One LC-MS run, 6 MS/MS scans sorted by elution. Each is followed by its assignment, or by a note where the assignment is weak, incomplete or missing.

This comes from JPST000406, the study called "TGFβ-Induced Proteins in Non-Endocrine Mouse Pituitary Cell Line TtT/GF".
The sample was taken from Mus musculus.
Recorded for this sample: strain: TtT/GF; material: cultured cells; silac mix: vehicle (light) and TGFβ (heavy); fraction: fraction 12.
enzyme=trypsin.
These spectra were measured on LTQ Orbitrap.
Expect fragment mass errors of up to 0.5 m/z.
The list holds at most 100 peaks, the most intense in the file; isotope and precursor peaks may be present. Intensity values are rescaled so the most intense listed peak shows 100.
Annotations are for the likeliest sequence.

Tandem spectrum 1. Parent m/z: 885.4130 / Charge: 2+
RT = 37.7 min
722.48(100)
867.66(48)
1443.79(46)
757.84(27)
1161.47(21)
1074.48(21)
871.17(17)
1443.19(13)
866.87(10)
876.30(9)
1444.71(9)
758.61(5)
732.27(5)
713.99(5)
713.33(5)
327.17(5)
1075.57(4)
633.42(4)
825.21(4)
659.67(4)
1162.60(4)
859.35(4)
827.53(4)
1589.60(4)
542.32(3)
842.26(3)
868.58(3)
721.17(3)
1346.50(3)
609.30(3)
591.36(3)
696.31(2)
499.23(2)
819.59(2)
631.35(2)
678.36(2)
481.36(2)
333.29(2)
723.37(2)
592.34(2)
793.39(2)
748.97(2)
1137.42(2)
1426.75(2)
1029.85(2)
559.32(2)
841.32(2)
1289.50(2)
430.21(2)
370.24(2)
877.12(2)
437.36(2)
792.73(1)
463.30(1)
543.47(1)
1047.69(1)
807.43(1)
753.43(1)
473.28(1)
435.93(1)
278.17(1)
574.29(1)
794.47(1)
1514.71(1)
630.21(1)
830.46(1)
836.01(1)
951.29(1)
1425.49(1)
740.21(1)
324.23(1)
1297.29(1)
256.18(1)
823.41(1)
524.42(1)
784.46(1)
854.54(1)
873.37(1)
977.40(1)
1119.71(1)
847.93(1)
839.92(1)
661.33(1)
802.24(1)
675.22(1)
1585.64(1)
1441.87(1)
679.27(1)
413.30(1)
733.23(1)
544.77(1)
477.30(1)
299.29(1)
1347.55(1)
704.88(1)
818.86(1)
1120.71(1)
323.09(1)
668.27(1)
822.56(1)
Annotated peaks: 633.42 y4, 732.27 y5, 876.30 y7, 1074.48 y9, 1161.47 y10, 1346.50 y12, 1443.79 y13, 722.48 y13++, 757.84 y14++, 327.17 b4, 481.36 b6, 609.30 b7, 696.31 b8, 1589.60 b16, 859.35 y7-NH3, 713.33 y13-H2O++, 591.36 b7-H2O, 678.36 b8-H2O, 733.23 y5 M+1, 877.12 y7 M+1, 1075.57 y9 M+1, 1162.60 y10 M+1, 1347.55 y12 M+1, 1444.71 y13 M+1
Sequence: SPAAPGQSPTGSVC(cam)YER(+6) (confident)
Error: -1.8 ppm; Intensity explained: 58%; Bonds covered: 10 of 16; Protein match: Cold shock domain-containing protein E1 (Csde1, Q91W50); Measured neutral mass: 1768.811 Da

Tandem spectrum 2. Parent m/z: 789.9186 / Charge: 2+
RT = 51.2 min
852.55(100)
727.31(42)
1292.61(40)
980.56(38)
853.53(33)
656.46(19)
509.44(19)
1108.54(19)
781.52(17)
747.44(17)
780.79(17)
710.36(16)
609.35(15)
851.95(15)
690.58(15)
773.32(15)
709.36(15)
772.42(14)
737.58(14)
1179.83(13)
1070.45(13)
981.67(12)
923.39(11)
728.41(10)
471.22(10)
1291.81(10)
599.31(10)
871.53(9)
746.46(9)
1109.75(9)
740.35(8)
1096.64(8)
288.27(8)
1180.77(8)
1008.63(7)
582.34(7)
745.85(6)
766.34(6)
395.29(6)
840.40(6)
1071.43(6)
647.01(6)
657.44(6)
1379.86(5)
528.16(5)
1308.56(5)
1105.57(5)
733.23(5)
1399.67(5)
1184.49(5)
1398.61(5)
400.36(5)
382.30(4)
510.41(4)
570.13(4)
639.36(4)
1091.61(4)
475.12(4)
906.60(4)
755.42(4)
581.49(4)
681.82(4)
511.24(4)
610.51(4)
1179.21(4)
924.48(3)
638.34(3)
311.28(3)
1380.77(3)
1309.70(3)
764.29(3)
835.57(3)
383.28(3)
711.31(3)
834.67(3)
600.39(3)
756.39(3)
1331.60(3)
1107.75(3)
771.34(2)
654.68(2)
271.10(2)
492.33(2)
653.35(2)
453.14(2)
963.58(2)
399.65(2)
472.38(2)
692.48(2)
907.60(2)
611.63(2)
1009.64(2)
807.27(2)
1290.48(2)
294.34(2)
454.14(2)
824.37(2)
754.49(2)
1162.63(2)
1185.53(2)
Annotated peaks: 294.34 y2, 395.29 y3, 509.44 y4, 656.46 y5, 755.42 y6, 852.55 y7, 980.56 y8, 1108.54 y9, 1179.83 y10, 1308.56 y11, 1379.86 y12, 690.58 y12++, 271.10 b3, 400.36 b4, 471.22 b5, 599.31 b6, 727.31 b7, 824.37 b8, 923.39 b9, 1070.45 b10, 1184.49 b11, 1398.61 b13, 492.33 y4-NH3, 638.34 y5-H2O, 639.36 y5-NH3, 737.58 y6-H2O, 835.57 y7-NH3, 963.58 y8-NH3, 1091.61 y9-NH3, 1162.63 y10-NH3, 1291.81 y11-NH3, 382.30 b4-H2O, 453.14 b5-H2O, 582.34 b6-NH3, 709.36 b7-H2O, 710.36 b7-NH3, 807.27 b8-NH3, 780.79 p-H2O++, 472.38 b5 M+1, 510.41 y4 M+1, 600.39 b6 M+1, 657.44 y5 M+1, 711.31 b7-NH3 M+1, 728.41 b7 M+1, 853.53 y7 M+1, 924.48 b9 M+1, 981.67 y8 M+1, 1071.43 b10 M+1, 1180.77 y10 M+1, 1185.53 b11 M+1, 1309.70 y11 M+1, 1399.67 b13 M+1
Sequence: AQAEAQQPVFNTLR(+6) (confident)
Error: -2.0 ppm; Intensity explained: 64%; Bonds covered: 12 of 13; Protein match: Plectin (Plec, Q9QXS1); Measured neutral mass: 1577.823 Da

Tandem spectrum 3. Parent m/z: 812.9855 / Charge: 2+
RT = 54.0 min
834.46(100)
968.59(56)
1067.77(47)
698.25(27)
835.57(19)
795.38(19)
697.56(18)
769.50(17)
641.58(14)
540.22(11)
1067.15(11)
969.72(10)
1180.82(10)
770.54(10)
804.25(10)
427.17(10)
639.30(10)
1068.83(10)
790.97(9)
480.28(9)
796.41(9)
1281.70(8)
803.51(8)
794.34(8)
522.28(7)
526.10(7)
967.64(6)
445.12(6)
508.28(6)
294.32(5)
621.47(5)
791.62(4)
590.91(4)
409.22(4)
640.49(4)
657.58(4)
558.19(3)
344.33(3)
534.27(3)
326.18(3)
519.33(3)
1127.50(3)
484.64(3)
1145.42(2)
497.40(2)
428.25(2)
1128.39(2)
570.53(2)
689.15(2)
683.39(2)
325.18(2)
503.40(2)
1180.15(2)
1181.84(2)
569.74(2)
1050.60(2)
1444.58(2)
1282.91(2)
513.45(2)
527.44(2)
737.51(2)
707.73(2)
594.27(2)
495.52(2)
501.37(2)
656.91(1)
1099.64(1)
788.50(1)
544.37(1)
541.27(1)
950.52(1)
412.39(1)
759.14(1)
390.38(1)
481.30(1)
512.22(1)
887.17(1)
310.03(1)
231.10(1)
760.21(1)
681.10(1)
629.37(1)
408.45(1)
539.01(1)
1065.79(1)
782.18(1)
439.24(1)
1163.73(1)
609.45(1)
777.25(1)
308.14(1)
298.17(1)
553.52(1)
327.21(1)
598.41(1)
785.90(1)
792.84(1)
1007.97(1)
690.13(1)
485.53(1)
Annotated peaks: 294.32 y2, 480.28 y4, 834.46 y7, 968.59 y8, 484.64 y8++, 1067.77 y9, 534.27 y9++, 1180.82 y10, 590.91 y10++, 1281.70 y11, 641.58 y11++, 698.25 y12++, 344.33 b3, 445.12 b4, 558.19 b5, 791.62 b7, 1145.42 b10, 326.18 b3-H2O, 427.17 b4-H2O, 540.22 b5-H2O, 639.30 b6-H2O, 1127.50 b10-H2O, 804.25 p-H2O++, 428.25 b4-H2O M+1, 481.30 y4 M+1, 541.27 b5-H2O M+1, 640.49 b6-H2O M+1, 835.57 y7 M+1, 969.72 y8 M+1, 1068.83 y9 M+1, 1128.39 b10-H2O M+1, 1181.84 y10 M+1
Sequence: TEITIVK(+6)PQESVLR(+6) (confident)
Error: -2.1 ppm; Intensity explained: 65%; Bonds covered: 8 of 13; Protein match: Septin-9 (Septin9, Q80UG5); Measured neutral mass: 1623.956 Da

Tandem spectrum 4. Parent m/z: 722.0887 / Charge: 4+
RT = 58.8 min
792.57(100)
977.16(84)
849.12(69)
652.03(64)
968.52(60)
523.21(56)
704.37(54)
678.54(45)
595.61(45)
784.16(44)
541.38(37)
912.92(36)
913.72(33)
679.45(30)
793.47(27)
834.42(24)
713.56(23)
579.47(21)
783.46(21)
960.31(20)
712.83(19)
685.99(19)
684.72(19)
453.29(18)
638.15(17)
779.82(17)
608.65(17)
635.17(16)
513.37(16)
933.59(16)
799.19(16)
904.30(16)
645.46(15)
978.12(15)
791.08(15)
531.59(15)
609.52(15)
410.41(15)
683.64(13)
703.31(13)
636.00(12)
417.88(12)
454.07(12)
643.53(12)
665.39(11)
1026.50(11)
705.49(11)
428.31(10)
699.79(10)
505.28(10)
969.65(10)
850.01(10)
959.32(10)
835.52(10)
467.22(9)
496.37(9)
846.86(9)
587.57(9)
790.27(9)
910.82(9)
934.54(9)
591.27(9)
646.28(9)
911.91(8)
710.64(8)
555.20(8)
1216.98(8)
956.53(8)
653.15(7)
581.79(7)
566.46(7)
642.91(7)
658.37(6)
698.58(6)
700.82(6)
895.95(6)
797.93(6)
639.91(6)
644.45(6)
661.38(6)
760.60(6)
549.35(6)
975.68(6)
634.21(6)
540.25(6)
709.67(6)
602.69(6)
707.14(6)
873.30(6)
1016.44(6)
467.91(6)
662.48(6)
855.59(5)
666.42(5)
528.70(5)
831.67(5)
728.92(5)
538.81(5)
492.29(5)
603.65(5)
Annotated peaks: 792.57 y13++, 849.12 y14++, 912.92 y15++, 977.16 y16++, 1026.50 y17++, 492.29 b4, 549.35 b5, 703.31 b7, 834.42 b8, 417.88 b8++, 933.59 b9, 467.22 b9++, 595.61 b11++, 652.03 b12++, 835.52 b8 M+1, 934.54 b9 M+1
Sequence: IHQIGPGMVQQIQSVC(cam)MEC(cam)QGHGER(+6) (confident)
Error: -1.4 ppm; Intensity explained: 31%; Bonds covered: 8 of 24; Protein match: DnaJ homolog subfamily A member 1 (Dnaja1, P63037); Measured neutral mass: 2884.326 Da

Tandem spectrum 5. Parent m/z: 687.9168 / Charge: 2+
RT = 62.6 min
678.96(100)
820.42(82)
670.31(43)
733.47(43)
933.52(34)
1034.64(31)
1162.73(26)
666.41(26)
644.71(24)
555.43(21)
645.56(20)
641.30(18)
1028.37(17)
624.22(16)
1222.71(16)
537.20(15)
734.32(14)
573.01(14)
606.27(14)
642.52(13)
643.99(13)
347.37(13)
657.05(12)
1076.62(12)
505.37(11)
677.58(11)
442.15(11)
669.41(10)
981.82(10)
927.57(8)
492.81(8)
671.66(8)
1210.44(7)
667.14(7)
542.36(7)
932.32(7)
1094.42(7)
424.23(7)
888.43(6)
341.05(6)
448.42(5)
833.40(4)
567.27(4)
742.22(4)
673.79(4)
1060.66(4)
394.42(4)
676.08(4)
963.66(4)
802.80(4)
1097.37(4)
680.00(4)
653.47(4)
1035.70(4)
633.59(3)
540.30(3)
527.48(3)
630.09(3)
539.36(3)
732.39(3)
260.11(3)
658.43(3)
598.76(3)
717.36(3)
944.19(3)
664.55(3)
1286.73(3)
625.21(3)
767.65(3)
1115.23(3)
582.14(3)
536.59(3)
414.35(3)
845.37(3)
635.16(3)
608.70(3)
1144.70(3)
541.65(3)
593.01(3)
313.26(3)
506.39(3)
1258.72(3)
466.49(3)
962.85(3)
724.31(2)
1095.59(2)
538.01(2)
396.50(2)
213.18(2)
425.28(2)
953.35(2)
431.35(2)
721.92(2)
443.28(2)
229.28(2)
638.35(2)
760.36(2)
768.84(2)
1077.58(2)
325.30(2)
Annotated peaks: 394.42 y3, 733.47 y6, 820.42 y7, 933.52 y8, 1034.64 y9, 1162.73 y11, 213.18 b2, 442.15 b5, 555.43 b6, 1222.71 b12, 1144.70 y11-H2O, 573.01 y11-H2O++, 1258.72 y12-NH3, 424.23 b5-H2O, 963.66 b10-H2O, 1076.62 b11-H2O, 313.26 a4, 414.35 a5, 678.96 p-H2O++, 443.28 b5 M+1, 734.32 y6 M+1, 1035.70 y9 M+1, 1077.58 b11-H2O M+1
Sequence: VLGATLSPELIQK(+6) (confident)
Error: -2.5 ppm; Intensity explained: 46%; Bonds covered: 7 of 12; Protein match: Puromycin-sensitive aminopeptidase (Npepps, Q11011); Measured neutral mass: 1373.819 Da

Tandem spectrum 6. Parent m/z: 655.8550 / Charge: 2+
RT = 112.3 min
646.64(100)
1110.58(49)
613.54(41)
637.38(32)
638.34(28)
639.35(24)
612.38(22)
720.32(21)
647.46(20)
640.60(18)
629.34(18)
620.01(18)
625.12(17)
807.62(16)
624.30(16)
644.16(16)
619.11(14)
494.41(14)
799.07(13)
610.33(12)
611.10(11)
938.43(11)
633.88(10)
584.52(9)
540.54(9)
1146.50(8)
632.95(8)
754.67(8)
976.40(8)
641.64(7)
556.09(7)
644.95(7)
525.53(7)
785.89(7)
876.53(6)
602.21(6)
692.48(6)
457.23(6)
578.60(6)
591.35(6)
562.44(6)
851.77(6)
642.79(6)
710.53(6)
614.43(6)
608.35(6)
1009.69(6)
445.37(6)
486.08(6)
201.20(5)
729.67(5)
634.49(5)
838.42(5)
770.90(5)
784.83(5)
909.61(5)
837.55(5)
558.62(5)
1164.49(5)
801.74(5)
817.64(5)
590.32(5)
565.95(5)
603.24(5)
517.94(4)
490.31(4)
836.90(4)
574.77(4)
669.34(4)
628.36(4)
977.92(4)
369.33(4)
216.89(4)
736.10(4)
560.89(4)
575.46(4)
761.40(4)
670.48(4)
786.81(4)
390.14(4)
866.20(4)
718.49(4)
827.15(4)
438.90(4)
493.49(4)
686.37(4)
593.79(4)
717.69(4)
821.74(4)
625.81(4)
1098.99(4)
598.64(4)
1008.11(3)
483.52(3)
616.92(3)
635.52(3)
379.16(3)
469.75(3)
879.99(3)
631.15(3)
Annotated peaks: 494.41 y4, 692.48 y6, 807.62 y7, 938.43 y8, 1110.58 y10, 201.20 b2, 619.11 b6, 1164.49 b11, 1146.50 b11-H2O, 646.64 p-H2O++
Sequence: TVTAMDVVYALK (leaning)
Measured neutral mass: 1309.695 Da